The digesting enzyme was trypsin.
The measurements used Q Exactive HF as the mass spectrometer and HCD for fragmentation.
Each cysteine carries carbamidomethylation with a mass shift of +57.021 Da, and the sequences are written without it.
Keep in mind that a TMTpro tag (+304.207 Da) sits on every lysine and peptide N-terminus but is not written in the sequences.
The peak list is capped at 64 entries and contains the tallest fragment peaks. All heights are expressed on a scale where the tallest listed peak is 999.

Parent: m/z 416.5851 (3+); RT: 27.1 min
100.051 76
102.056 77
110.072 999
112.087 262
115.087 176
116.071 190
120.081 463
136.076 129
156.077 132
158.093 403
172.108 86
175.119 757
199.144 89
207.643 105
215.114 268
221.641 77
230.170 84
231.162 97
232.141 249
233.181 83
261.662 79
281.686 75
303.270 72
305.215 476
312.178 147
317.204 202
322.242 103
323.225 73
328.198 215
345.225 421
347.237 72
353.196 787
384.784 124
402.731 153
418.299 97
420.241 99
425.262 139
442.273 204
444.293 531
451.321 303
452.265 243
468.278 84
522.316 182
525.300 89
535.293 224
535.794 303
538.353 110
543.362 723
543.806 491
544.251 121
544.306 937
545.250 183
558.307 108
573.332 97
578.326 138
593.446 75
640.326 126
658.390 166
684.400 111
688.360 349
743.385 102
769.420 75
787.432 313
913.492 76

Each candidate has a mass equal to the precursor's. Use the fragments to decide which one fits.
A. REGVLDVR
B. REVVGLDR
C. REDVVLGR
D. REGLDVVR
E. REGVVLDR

The answer is C, REDVVLGR. The matched b and y ions number 4 for A, 4 for B, 11 for C, 4 for D and 4 for E.

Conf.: 99%
Annotation: E immonium at 102.056, R-NH3 immonium at 112.087, y1-NH3 at 158.093, y1 at 175.119, VV internal at 199.144, y2-NH3 at 215.114, b1++ at 231.162, y2 at 232.141, tag ion at 305.215, y3-NH3 at 328.198, y3 at 345.225, b3++ at 353.196, b4++ at 402.731, y4 at 444.293, b5++ at 452.265, y5 at 543.362, b2-NH3 at 573.332, y6 at 658.390, b3-NH3 at 688.360, y7-H2O at 769.420, y7 at 787.432